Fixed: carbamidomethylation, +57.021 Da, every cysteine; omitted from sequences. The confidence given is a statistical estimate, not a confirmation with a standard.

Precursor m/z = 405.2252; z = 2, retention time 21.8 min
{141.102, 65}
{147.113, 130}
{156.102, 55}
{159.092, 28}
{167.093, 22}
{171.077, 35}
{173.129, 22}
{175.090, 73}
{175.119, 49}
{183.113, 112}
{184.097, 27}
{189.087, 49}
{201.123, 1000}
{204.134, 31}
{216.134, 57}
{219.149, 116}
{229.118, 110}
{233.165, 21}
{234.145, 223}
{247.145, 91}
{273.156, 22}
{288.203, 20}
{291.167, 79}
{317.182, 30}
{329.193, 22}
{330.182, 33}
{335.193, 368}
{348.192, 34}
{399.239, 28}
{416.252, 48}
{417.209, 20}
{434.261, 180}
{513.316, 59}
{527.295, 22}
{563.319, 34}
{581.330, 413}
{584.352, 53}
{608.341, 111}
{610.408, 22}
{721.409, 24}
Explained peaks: 147.113 (y1 +K), 234.145 (y2 +S), 335.193 (y3 +T), 434.261 (y4 +V), 581.330 (y5 +F), 291.167 (y5^2), 229.118 (b2 +DL), 216.134 (y2-18), 317.182 (y3-18), 416.252 (y4-18), 563.319 (y5-18), 201.123 (a2), 348.192 (a3), 171.077 (internal TS-18), 189.087 (internal TS), 219.149 (internal FV-28), 247.145 (internal FV)
Best match: DLFVTSK
Match confidence: 0.99
Chemical formula: C37H60N8O12 | Calculated monoisotopic mass: 808.4331 Da | Precursor mass error: +3.4 ppm | Share of listed intensity explained: 76% | Measured neutral mass: 808.436 Da

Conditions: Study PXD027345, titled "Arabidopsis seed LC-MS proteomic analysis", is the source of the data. The biological source of the sample is Arabidopsis thaliana. The study follows total protein levels in Arabidopsis seeds at five physiological stages of germination: dry seed and 6, 26, 48 and 72 hours after imbibition, each in three biological replicates. The proteome was compared with total and polysome-associated mRNA from the same extracts to test whether changes in polysome association precede changes in protein abundance. For digestion, trypsin was used. Measured on Q Exactive HF (HCD).